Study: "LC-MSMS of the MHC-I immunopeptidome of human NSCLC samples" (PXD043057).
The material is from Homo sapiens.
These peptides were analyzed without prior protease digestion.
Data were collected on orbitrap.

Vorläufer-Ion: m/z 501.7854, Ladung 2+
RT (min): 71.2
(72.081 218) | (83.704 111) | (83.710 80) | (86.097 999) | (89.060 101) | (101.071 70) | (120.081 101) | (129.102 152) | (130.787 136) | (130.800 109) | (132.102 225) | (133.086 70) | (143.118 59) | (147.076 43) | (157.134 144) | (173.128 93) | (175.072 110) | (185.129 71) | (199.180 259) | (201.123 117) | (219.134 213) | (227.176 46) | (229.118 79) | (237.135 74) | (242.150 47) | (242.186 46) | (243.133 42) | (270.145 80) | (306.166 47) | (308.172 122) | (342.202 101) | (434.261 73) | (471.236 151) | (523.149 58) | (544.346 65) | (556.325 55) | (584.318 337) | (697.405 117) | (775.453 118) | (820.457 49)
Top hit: VHAYIISSL
ID confidence: firm, 99%
Calculated monoisotopic mass: 1001.5546 Da
Matched intensity: 60%
Order not shown by the fragments: V1-H2
Matched peaks: Imm-V = 72.081, Imm-L/I = 86.097, y1 = 132.102, internal SS-CO = 147.076, internal SS = 175.072, internal II-CO = 199.180, y2-H2O = 201.123, y2 = 219.134, internal II = 227.176, b2 = 237.135, y3 = 306.166, b3 = 308.172, b4 = 471.236, a5 = 556.325, b5 = 584.318, b6 = 697.405